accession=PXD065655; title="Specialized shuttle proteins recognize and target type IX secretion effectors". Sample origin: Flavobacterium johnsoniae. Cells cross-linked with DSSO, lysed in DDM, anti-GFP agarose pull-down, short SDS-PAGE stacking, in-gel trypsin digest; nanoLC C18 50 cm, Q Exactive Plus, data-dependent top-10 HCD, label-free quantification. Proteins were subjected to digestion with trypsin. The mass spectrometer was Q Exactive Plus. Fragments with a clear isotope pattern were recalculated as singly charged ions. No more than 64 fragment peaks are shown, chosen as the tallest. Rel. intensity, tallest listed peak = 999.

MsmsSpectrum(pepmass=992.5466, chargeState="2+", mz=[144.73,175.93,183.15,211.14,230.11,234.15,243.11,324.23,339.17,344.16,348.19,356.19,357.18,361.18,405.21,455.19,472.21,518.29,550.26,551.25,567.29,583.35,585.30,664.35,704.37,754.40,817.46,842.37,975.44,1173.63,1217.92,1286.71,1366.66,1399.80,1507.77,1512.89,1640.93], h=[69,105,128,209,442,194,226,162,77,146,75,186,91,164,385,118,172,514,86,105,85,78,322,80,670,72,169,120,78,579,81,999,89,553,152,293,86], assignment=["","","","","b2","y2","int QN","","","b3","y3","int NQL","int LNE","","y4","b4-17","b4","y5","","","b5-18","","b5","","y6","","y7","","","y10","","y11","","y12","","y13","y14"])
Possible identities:
  TQNQLILNELLWLGNSK | 0.99
PTMs: none
Theoretical neutral mass: 1983.0789 Da
Intensity explained: 77%
Species: Flavobacterium johnsoniae
Neutral mass: 1983.079 Da
Stretches of unproven order: T1-Q2, N8-L10, S16-K17